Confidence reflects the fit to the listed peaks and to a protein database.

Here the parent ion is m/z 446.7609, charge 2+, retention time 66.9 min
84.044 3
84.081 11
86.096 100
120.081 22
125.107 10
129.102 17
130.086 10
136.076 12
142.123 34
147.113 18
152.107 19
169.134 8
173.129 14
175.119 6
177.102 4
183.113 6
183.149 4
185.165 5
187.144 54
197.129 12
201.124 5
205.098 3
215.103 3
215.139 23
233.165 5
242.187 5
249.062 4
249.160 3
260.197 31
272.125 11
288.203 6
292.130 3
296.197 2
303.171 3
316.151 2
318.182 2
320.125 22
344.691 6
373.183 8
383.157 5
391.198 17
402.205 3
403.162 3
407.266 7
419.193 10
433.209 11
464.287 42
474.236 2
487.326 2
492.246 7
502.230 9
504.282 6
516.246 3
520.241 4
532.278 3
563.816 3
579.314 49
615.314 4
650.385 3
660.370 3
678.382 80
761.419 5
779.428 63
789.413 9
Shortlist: {"ISDLGFLK": 0.99}
Modified residues: none | Calculated mass: 891.5066 Da | Bond coverage: 7 of 7 | Source protein: Uncharacterized protein (KIW84_042398, A0A9D4XFH6) | Protein's organism: Pisum sativum
Labelled peaks: 147.113 (y1+) | 260.197 (y2+) | 407.266 (y3+) | 464.287 (y4+) | 779.428 (y7+) | 201.124 (b2+) | 316.151 (b3+) | 129.102 (y1-H2O+) | 130.086 (y1-NH3+) | 242.187 (y2-H2O+) | 761.419 (y7-H2O+) | 183.113 (b2-H2O+) | 615.314 (b6-H2O+) | 173.129 (a2+) | 318.182 (int(LGF)) | 433.209 (int(DLGF)) | 84.081 (imm. K-NH3) | 86.096 (imm. L/I) | 120.081 (imm. F)

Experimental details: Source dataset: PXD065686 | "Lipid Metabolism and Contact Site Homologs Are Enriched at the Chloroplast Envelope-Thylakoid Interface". Source species: Lathyrus oleraceus. Conditions of this sample: material: chloroplast membrane fraction; extract: sucrose gradient membrane fraction, in-gel tryptic digest. Protease used: trypsin. Data were collected on Orbitrap Eclipse.